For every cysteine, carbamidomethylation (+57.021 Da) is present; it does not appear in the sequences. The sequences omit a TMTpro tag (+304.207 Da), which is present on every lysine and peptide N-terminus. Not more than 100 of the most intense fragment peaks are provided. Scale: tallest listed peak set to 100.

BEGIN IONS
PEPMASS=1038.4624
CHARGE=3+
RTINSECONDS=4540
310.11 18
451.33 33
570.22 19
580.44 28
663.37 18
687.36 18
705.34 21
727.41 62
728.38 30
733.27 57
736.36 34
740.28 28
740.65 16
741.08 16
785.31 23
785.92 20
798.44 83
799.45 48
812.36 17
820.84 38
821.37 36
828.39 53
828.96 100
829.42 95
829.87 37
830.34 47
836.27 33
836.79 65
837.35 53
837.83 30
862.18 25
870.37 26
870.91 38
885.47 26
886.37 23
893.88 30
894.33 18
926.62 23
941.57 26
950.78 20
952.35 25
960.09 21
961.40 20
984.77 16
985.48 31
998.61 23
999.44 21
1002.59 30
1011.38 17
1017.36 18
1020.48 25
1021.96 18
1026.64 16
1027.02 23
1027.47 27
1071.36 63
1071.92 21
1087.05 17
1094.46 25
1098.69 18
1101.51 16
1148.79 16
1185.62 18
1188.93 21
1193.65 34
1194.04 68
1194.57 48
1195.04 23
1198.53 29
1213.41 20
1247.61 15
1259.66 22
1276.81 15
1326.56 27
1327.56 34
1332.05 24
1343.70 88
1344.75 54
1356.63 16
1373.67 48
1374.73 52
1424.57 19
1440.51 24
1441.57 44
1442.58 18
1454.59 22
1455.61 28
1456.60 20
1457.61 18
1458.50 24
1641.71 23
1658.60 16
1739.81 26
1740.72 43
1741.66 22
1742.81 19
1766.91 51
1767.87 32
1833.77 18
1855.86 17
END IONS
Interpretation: NADMSEDMQ(+0.98)QDAVDCATQAM(+15.99)EK
Confidence in the match: 0.65
Other candidates: NADMSEDMQQ(+0.98)DAVDCATQAM(+15.99)EK 0.25
Too few site-determining ions to place the modification firmly.
Organism: Macaca mulatta | Precursor neutral mass: 3112.365 Da
Interpreted peaks (top candidate): 451.33 (y1), 580.44 (y2), 727.41 (y3), 798.44 (y4), 926.62 (y5), 1027.47 (y6), 1098.69 (y7), 1373.67 (y9), 687.36 (y9 2+), 893.88 (y13 2+), 736.36 (b4), 952.35 (b6), 1198.53 (b8), 1327.56 (b9), 1455.61 (b10), 785.92 (b11 2+), 1641.71 (b12), 821.37 (b12 2+), 1740.72 (b13), 870.91 (b13 2+), 1855.86 (b14), 1094.46 (b17 2+), 1194.04 (b19 2+), 1332.05 (b21 2+), 1356.63 (y9-NH3), 812.36 (b12-H2O 2+), 728.38 (y3 isotope), 799.45 (y4 isotope), 1456.60 (b10 isotope), 1741.66 (b13 isotope)

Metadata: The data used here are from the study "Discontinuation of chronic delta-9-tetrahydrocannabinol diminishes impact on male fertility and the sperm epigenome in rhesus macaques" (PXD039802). Species of origin: Macaca mulatta. Conditions of this sample: run type: fraction series; material: seminal fluid; mixed conditions: pre-THC, moderate THC, heavy THC and post-discontinuation samples plus pooled reference. Digestion of the proteins employed trypsin. The instrument in this experiment was Orbitrap Fusion. Fragment m/z values are accurate only to about 0.5.